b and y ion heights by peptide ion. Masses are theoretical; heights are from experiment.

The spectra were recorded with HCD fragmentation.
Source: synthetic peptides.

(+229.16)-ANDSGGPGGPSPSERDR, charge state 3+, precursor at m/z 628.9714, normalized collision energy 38
175.119, 62.3% (y1+); 223.627, 16.4% (y3++); 288.148, 1.6% (y4++);
290.146, 9.8% (y2+); 301.207, 11.5% (b1+); 380.191, 13.1% (y6++);
415.250, 11.5% (b2+); 423.707, 3.3% (y7++); 472.233, 14.8% (y8++);
500.744, 9.8% (y9++); 529.255, 3.3% (y10++); 530.277, 60.6% (b3+);
577.781, 16.4% (y11++); 606.292, 8.2% (y12++); 617.309, 16.4% (b4+);
634.803, 8.2% (y13++); 674.331, 27.9% (b5+); 678.319, 60.6% (y14++);
731.352, 100.0% (b6+); 735.832, 1.6% (y15++); 759.374, 8.2% (y6+);
792.854, 8.2% (y16++); 798.384, 3.3% (b15++); 846.406, 4.9% (y7+);
855.898, 31.2% (b16++); 885.426, 18.0% (b8+); 942.448, 29.5% (b9+);
943.459, 18.0% (y8+); 1000.481, 1.6% (y9+); 1039.501, 1.6% (b10+);
1057.502, 3.3% (y10+); 1126.533, 3.3% (b11+)

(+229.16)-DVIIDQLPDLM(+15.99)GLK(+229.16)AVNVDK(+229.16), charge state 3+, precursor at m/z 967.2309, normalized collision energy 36
345.197, 50.9% (b1+); 376.276, 87.3% (y1+); 444.266, 60.0% (b2+);
491.303, 18.2% (y2+); 557.350, 78.2% (b3+); 590.371, 9.1% (y3+);
616.392, 12.7% (y7++); 670.434, 45.5% (b4+); 672.934, 9.1% (y8++);
701.445, 25.5% (y9++); 704.414, 30.9% (y4+); 774.963, 3.6% (y10++);
785.461, 94.5% (b5+); 803.482, 21.8% (y5+); 831.505, 23.6% (y11++);
874.520, 29.1% (y6+); 913.519, 72.7% (b6+); 937.545, 36.4% (y13++);
994.087, 7.3% (y14++); 1013.587, 7.3% (b14++); 1026.603, 100.0% (b7+);
1049.105, 7.3% (b15++); 1058.116, 12.7% (y15++); 1098.639, 5.5% (b16++);
1115.630, 12.7% (y16++); 1123.656, 7.3% (b8+); 1155.661, 3.6% (b17++);
1172.172, 9.1% (y17++); 1228.714, 5.5% (y18++); 1231.777, 16.4% (y7+);
1238.683, 27.3% (b9+); 1262.708, 7.3% (b19++); 1278.248, 1.8% (y19++);
1344.861, 1.8% (y8+); 1351.767, 5.5% (b10+); 1401.883, 10.9% (y9+);
1498.802, 3.6% (b11+); 1874.082, 3.6% (y13+)

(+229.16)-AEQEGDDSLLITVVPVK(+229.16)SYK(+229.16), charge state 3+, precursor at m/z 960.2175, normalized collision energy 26
301.207, 3.0% (b1+); 376.276, 9.0% (y1+); 430.250, 7.0% (b2+);
492.318, 3.0% (y4++); 590.379, 92.0% (y6++); 626.371, 12.0% (y3+);
639.913, 33.0% (y7++); 687.351, 9.0% (b4+); 689.447, 8.0% (y8++);
739.971, 22.0% (y9++); 796.513, 11.0% (y10++); 853.055, 9.0% (y11++);
859.399, 11.0% (b6+); 953.113, 17.0% (y13++); 974.426, 15.0% (b7+);
983.629, 7.0% (y4+); 1010.627, 7.0% (y14++); 1061.458, 9.0% (b8+);
1096.651, 5.0% (y16++); 1127.141, 8.0% (b17++); 1174.542, 21.0% (b9+);
1179.750, 100.0% (y6+); 1278.819, 19.0% (y7+); 1287.627, 11.0% (b10+);
1377.887, 5.0% (y8+); 1400.711, 5.0% (b11+); 1478.935, 6.0% (y9+);
1699.895, 5.0% (b14+)

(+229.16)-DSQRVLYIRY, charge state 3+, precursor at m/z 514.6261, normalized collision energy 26
182.081, 14.0% (y1+); 345.197, 43.0% (b1+); 358.698, 37.0% (b4++);
408.232, 4.0% (b5++); 432.229, 7.0% (b2+); 451.266, 11.0% (y3+);
464.774, 15.0% (b6++); 546.306, 36.0% (b7++); 560.288, 6.0% (b3+);
599.341, 100.0% (y9++); 602.848, 35.0% (b8++); 614.330, 31.0% (y4+);
727.414, 30.0% (y5+); 826.482, 31.0% (y6+)

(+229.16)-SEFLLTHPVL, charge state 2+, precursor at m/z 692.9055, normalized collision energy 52
132.102, 2.0% (y1+); 231.170, 10.0% (y2+); 317.202, 22.0% (b1+);
328.223, 2.0% (y3+); 446.245, 100.0% (b2+); 566.330, 11.0% (y5+);
593.313, 95.0% (b3+); 679.414, 8.0% (y6+); 706.397, 43.0% (b4+);
792.498, 2.0% (y7+); 819.481, 7.0% (b5+); 920.529, 1.0% (b6+)

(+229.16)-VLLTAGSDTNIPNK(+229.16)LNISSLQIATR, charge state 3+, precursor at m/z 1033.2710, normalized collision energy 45
175.119, 29.0% (y1+); 276.167, 5.0% (y2+); 329.239, 100.0% (b1+);
347.204, 8.0% (y3+); 442.323, 79.0% (b2+); 460.288, 3.0% (y4+);
555.407, 46.0% (b3+); 588.346, 6.0% (y5+); 656.454, 34.0% (b4+);
701.430, 6.0% (y6+); 727.492, 17.0% (b5+); 784.513, 15.0% (b6+);
788.462, 6.0% (y7+); 871.545, 7.0% (b7+); 875.495, 12.0% (y8+);
892.533, 11.0% (y14++); 986.572, 19.0% (b8+); 988.579, 5.0% (y9+);
1056.621, 4.0% (y17++); 1087.620, 4.0% (b9+); 1102.621, 17.0% (y10+);
1201.663, 11.0% (b10+); 1215.706, 14.0% (y11+); 1784.059, 9.0% (y14+)

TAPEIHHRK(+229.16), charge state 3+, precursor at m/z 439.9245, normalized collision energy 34
173.092, 17.0% (b2+); 266.692, 2.0% (y2++); 335.222, 14.0% (y3++);
376.276, 16.0% (y1+); 403.751, 24.0% (y4++); 460.293, 64.0% (y5++);
471.749, 2.0% (b8++); 524.814, 73.0% (y6++); 532.377, 2.0% (y2+);
573.341, 100.0% (y7++); 608.859, 4.0% (y8++); 669.436, 3.0% (y3+);
806.495, 2.0% (y4+)